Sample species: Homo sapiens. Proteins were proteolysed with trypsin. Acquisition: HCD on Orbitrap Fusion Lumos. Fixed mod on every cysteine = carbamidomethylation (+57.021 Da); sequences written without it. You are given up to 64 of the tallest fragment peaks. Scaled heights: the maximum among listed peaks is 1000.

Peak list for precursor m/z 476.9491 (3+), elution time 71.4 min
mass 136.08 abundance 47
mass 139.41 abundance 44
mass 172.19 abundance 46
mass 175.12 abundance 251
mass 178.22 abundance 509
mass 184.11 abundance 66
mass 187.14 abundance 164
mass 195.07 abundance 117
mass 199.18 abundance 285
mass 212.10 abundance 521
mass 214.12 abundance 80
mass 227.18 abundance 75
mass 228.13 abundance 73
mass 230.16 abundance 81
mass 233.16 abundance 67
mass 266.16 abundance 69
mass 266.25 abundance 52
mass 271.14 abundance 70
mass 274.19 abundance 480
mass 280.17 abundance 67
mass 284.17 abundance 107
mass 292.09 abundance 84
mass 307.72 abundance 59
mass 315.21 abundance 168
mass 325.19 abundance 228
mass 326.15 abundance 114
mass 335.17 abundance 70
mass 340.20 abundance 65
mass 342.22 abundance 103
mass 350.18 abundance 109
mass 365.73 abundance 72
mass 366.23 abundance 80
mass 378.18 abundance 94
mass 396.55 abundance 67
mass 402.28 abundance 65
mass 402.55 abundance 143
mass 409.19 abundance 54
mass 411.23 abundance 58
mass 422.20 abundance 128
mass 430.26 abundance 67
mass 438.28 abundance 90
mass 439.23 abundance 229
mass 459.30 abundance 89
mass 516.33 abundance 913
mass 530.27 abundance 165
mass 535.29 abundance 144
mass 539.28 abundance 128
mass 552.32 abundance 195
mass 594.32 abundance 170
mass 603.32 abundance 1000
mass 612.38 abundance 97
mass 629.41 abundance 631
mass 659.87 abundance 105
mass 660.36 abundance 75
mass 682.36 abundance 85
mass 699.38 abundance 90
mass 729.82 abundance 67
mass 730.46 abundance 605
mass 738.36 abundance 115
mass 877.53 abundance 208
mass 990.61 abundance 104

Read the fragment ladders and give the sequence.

Precursor m/z = 476.9491, charge = 3+, neutral mass = 1427.825 Da.

Reading from the C-terminal end, the y series starts at water plus a proton (19.018):
y1 175.12: +156.10 = R
y2 274.19: +99.07 = V
y(n) 516.33: +242.14 = a gap (could be E + L/I, or K + N, in either order)
y(n) 629.41: +113.08 = L/I
y(n) 730.46: +101.05 = T
y(n) 877.53: +147.07 = F
y(n) 990.61: +113.08 = L/I
Gap between the last y ion and the whole peptide (MH+): 438.22 = an unresolved gap

b ladder as read from the N-terminus, with a proton (1.007) as the base:
b2 212.10: +211.09 = a gap (could be N + P, in either order)
b3 326.15: +114.05 = N
b4 439.23: +113.08 = L/I
b5 552.32: +113.09 = L/I
b6 699.38: +147.06 = F

Combined: (211.09 Da)NLLFTL(242.14 Da)VR. These steps give only the mass of each gap. L is written for L/I.

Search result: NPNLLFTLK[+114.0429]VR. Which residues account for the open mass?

211.09: NP, 211.096 by calculation
242.14: K[+114.0429], 242.138 by calculation
The peptide's calculated mass is 1427.825 Da.

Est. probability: 99%
Fragment ions: 516.33 y3; 629.41 y4; 730.46 y5; 212.10 b2; 274.19 y2; 199.18 internal-LL-CO; 175.12 y1; 439.23 b4; 325.19 internal-PNL; 877.53 y6; 552.32 b5; 315.21 y4 2+; 535.29 b5-NH3; 422.20 b4-NH3; 195.07 b2-NH3; 326.15 b3; 990.61 y7; 342.22 internal-K[+114.0429]V; 612.38 y4-NH3; 699.38 b6; 682.36 b6-NH3; 227.18 internal-LL; 228.13 internal-NL; 365.73 y5 2+; 430.26 y6-H2O 2+; 184.11 a2